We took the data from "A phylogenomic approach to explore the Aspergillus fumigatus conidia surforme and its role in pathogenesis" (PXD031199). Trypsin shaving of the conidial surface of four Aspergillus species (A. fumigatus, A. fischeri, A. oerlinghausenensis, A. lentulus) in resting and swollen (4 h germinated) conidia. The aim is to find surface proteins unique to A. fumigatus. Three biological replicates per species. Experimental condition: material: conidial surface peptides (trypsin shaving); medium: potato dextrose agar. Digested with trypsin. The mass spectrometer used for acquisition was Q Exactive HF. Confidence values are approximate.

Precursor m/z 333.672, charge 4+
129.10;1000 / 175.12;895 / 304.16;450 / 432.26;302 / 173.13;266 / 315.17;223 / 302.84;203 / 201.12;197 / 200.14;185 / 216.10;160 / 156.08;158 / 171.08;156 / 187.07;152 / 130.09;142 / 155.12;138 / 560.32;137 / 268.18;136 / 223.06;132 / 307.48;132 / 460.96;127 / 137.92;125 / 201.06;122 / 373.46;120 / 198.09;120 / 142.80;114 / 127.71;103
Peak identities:
- 175.12: y1
- 304.16: y2
- 432.26: y3
- 560.32: y5
- 268.18: b2-NH3
Plausible peptides:
* KRNDEEGAKER | 90%
Modified residues: none | Formula: C52H90N20O21 | Cleavages seen: 4 of 10 | Neutral mass: 1330.659 Da